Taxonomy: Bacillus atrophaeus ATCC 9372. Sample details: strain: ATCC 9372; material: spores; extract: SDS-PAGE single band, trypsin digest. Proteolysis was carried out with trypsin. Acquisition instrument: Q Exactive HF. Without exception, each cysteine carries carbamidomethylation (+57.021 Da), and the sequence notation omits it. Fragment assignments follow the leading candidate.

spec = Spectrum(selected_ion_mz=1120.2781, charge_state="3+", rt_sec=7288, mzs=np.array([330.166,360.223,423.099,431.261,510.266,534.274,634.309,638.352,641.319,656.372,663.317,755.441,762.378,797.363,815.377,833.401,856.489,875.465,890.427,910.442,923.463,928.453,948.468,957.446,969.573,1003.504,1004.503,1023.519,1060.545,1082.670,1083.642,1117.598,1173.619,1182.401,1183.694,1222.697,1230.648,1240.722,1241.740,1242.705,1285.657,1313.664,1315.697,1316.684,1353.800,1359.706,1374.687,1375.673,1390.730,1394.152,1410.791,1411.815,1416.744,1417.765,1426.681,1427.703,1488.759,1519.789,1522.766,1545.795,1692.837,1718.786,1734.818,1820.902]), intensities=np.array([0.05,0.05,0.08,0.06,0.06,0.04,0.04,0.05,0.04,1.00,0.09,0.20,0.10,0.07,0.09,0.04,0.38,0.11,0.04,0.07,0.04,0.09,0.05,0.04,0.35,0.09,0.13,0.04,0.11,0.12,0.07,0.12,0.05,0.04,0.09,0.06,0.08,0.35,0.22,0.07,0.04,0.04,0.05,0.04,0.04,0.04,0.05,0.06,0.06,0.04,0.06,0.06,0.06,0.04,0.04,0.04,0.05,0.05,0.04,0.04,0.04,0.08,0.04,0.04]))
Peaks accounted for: 360.22 = y4, 431.26 = y5, 656.37 = y8, 755.44 = y9, 856.49 = y10, 969.57 = y11, 1082.67 = y12, 1183.69 = y13, 1240.72 = y14, 1353.80 = y15, 833.40 = b8, 1315.70 = b12, 1416.74 = b13, 1692.84 = b15, 1820.90 = b16, 1003.50 = b18++, 1222.70 = y14-H2O, 815.38 = b8-H2O, 928.45 = b9-H2O, 1545.80 = b14-H2O, 1519.79 = b30-H2O++, 330.17 = internal ISE
Candidate sequences:
1. SSISEDLTIIKQTFEQQGIGTLLTVPGAAGGVK (highly likely)
Mods: none
Monoisotopic mass: 3357.8032 Da
Precursor mass error: +2.8 ppm
Backbone bonds with an ion: 15 of 32
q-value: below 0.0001
Protein: Pur operon repressor (BATR1942_18845, A0ABM5M3S4)
Neutral mass: 3357.812 Da
Order taken from the database: S1-T8, I9-Q12, F14-E15, Q17-G18, P26-A28, G30-K33
Another precursor seems to contribute: CDM[Oxidation]VDDEELLELVEMEVR [z=2] - 423.10 = b3, 762.38 = y6, 875.47 = y7, 1004.50 = y8, 1359.71 = y11, 1488.76 = y12